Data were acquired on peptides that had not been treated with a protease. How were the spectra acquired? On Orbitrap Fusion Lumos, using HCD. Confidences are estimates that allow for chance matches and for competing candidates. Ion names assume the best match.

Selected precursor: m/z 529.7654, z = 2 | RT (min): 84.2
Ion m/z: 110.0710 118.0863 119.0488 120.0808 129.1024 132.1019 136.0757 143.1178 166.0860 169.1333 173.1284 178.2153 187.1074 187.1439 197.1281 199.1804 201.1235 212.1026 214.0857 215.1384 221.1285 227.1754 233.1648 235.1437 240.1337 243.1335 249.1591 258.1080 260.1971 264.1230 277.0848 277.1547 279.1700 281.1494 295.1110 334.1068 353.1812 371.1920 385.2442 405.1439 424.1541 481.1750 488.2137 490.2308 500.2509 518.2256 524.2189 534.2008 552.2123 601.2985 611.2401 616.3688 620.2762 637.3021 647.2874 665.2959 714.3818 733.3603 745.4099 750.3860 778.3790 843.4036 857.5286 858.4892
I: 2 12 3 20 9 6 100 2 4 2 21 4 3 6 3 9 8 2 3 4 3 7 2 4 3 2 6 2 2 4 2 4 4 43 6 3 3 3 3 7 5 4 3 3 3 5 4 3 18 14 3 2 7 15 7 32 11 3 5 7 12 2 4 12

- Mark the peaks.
  y1	118.0863
immonium F	120.0808
immonium Y	136.0757
int II-CO	199.1804
int II	227.1754
int IY-CO	249.1591
int EGA	258.1080
int M[Oxidation]E	277.0848
int IY	277.1547
y2	281.1494
b2	295.1110
int M[Oxidation]EG	334.1068
int EGAI	371.1920
int M[Oxidation]EGA	405.1439
b3	424.1541
b4	481.1750
b5-CH4SO	488.2137
a5	524.2189
b5-H2O	534.2008
b5	552.2123
b6-CH4SO	601.2985
a6	637.3021
b6-H2O	647.2874
b6	665.2959
b7-CH4SO	714.3818
a7	750.3860
b7	778.3790

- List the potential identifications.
  - FM[Oxidation]EGAIIYV | confident

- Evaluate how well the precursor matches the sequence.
  With a calculated m/z of 529.7650, the error comes to +0.8 ppm.

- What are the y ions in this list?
  y1 and y2.

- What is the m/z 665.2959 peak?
  What appears at m/z 665.2959 is b6, namely the first 6 residues (FMEGAI), charge 1+.

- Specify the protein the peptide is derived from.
  Abl interactor 1 (ABI1, Q8IZP0), residues 467 to 475.